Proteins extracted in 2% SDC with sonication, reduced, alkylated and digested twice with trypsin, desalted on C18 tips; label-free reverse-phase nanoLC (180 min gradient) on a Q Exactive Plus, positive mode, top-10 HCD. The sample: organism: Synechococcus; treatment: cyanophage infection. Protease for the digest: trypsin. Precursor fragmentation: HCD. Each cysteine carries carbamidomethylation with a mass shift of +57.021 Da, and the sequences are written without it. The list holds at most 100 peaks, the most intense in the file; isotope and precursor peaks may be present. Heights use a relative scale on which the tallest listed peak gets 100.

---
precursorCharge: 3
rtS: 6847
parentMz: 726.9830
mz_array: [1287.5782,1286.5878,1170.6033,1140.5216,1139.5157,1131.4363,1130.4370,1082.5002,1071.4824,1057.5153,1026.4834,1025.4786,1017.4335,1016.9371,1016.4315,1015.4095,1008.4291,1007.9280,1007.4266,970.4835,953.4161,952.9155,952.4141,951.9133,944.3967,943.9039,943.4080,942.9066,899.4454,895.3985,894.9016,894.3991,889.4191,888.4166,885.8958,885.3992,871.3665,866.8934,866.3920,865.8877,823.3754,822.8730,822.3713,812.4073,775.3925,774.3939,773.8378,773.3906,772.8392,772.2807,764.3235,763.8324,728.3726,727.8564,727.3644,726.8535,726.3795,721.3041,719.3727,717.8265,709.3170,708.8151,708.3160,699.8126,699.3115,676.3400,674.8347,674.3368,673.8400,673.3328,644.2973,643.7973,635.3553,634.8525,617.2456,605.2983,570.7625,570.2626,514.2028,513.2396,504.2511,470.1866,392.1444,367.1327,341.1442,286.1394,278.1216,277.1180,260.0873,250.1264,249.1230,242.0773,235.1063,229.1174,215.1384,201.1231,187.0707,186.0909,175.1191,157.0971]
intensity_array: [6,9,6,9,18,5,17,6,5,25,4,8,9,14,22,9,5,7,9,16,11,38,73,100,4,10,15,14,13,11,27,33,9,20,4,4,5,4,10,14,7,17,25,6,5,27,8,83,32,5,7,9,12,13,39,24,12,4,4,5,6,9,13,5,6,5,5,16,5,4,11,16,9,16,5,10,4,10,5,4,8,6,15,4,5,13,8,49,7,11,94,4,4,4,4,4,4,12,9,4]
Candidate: FEDGSVEEFGGHDPATTNNR, 0.99
Monoisotopic mass: 2177.9250 Da
Mass error: +1.0 ppm
Share of listed intensity explained: 74%
Backbone bonds with an ion: 17 of 19
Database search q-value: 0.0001
Order not shown by the fragments: T17-N19
Matched peaks: 951.9133 y18^2; 249.1230 a2; 773.3906 y7; 952.4141 y18^2 iso1; 277.1180 b2; 952.9155 y18^2 iso2; 894.3991 y17^2; 772.8392 y14^2; 894.9016 y17^2 iso1; 774.3939 y7 iso1; 822.3713 y15^2; 1016.4315 y19^2; 888.4166 y8; 1139.5157 y11; 822.8730 y15^2 iso1; 643.7973 y12^2; 943.4080 y18-H2O^2 iso1; 392.1444 b3; 942.9066 y18-H2O^2; 1016.9371 y19^2 iso1; 865.8877 y16^2; 708.3160 y13^2; 250.1264 a2 iso1; 895.3985 y17^2 iso2; 644.2973 y12^2 iso1; 953.4161 y18^2 iso3; 866.3920 y16^2 iso1; 570.2626 y11^2; 605.2983 y5; 943.9039 y18-H2O^2 iso2; 763.8324 y14-H2O^2; 708.8151 y13^2 iso1; 175.1191 y1; 1286.5878 y12; 1017.4335 y19^2 iso2; 1007.4266 y19-H2O^2; 1140.5216 y11 iso1; 889.4191 y8 iso1; 504.2511 y4; 278.1216 b2 iso1; 1025.4786 y9; 823.3754 y15^2 iso2; 1007.9280 y19-H2O^2 iso1; 260.0873 internal DGS; 699.3115 y13-H2O^2; 1082.5002 y10; 709.3170 y13^2 iso2; 1008.4291 y19-H2O^2 iso2; 676.3400 y6; 775.3925 y7 iso2; 699.8126 y13-H2O^2 iso1; 885.3992 y17-H2O^2; 721.3041 precursor-NH3^3; 866.8934 y16^2 iso2; 1026.4834 y9 iso1; 201.1231 internal VE-CO; 570.7625 y11^2 iso1; 513.2396 y9^2; 229.1174 internal VE; 367.1327 internal GGHD; 242.0773 internal DGS-H2O; 885.8958 y17-H2O^2 iso1